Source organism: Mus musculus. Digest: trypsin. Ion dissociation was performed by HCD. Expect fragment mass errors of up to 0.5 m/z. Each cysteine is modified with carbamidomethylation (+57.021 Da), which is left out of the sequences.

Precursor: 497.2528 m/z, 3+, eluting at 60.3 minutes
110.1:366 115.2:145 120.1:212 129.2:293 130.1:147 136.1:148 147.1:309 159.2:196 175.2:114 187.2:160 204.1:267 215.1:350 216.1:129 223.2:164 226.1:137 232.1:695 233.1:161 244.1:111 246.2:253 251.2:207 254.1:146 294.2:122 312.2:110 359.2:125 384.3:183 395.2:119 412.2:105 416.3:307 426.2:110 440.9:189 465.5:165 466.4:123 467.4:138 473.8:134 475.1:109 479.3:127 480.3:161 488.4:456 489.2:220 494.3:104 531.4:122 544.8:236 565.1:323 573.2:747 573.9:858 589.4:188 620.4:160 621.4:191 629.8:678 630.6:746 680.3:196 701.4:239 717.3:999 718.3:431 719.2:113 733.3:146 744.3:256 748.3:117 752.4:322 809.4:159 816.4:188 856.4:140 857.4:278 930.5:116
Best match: ACIGGTNVGEDIRK 0.99
Modified residues: only the fixed ones
Elemental formula: C60H104N20O22S
Monoisotopic mass: 1488.7355 Da
Precursor error: +0.7 ppm
Observed mass: 1488.737 Da
Termini: one end was not made by the enzyme
Order not fixed by the main ion series: A1-C2, G5-T6, G9-E10, I12-R13
Ions assigned:
m/z 147.1: y1
m/z 204.1: a2
m/z 232.1: b2
m/z 416.3: y3
m/z 480.3: b10++
m/z 531.4: y4
m/z 544.8: y10++
m/z 573.2: y11++
m/z 629.8: y12++
m/z 717.3: y6
m/z 718.3: y6 isotope
m/z 816.4: y7
m/z 930.5: y8